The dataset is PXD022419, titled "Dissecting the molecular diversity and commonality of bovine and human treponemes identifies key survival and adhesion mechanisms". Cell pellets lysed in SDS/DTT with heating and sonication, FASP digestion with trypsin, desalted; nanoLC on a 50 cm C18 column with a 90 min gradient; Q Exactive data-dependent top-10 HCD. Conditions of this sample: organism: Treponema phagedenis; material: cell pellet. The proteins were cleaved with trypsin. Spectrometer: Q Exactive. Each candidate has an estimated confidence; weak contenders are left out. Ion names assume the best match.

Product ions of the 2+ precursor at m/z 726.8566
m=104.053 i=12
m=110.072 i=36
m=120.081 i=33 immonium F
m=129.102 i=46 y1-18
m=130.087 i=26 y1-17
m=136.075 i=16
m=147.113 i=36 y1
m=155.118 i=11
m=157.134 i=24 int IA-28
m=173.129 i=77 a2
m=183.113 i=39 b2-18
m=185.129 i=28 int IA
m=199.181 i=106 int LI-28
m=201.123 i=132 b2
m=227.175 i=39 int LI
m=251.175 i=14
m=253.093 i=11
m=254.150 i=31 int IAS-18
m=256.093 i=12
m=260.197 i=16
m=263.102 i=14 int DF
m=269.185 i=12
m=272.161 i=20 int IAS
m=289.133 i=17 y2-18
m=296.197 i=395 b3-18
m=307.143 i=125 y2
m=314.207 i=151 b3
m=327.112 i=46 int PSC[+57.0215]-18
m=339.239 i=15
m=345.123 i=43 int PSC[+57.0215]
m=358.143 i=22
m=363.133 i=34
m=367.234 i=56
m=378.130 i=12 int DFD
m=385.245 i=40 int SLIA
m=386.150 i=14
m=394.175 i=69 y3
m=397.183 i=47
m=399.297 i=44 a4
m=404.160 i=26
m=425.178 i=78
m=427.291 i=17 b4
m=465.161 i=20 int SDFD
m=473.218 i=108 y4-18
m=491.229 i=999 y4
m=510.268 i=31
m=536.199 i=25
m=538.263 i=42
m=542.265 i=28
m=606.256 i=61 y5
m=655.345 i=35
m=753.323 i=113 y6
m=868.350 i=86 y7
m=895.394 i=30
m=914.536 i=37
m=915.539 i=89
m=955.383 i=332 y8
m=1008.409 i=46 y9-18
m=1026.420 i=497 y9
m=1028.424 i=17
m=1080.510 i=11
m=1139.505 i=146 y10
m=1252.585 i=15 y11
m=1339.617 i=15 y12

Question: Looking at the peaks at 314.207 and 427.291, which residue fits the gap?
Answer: The gap equals 113.084 and corresponds to leucine or isoleucine (L/I), which has a residue mass of 113.084.

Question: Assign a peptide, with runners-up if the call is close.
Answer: LSLIASDFDPSC[+57.0215]K (confidence 99%)
Another precursor seems to contribute: ATDHIPEMIALIK, charge 2, m/z 726.40; its peaks: 260.197: y2, 425.178: b4, 538.263: b5, 895.394: b8, 914.536: y8